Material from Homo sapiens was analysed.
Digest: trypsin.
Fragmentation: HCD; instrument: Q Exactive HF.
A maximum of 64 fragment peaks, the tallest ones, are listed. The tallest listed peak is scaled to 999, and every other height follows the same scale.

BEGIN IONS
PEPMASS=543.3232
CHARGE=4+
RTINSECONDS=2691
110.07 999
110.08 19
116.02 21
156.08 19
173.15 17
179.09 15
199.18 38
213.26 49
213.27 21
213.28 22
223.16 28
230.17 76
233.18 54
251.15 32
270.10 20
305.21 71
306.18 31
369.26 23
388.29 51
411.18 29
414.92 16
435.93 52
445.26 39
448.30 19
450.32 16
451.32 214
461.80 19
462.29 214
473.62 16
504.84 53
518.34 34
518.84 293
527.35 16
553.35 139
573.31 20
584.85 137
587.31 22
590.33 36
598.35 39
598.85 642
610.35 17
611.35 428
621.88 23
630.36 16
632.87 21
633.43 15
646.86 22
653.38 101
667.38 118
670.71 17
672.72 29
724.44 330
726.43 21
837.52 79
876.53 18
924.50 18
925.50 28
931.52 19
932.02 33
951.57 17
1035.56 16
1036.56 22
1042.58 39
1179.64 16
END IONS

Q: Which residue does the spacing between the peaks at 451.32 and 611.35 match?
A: Taking the difference yields 160.03, in agreement with cysteine (C) with carbamidomethylation, residue mass 160.03.

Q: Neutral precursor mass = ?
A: Subtract 1.00728 from the m/z and multiply the result by 4: 2169.264 Da.

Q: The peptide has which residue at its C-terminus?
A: That is lysine (K).

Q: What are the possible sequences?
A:
1) [TMTpro]-K[TMTpro]GEIC[Carbamidomethyl]HLLC[Carbamidomethyl]K[TMTpro] (0.99)

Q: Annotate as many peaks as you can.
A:
110.07	imm H
223.16	HL-CO internal
251.15	HL internal
305.21	intact tag
306.18	y2++
369.26	b1++
411.18	IC[Carbamidomethyl]H internal
445.26	b6+++
451.32	y1
462.29	b3++
518.84	b4++
598.85	b5++
611.35	y2
667.38	b6++
724.44	y3
837.52	y4

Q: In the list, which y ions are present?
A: y1, y2, y3 and y4.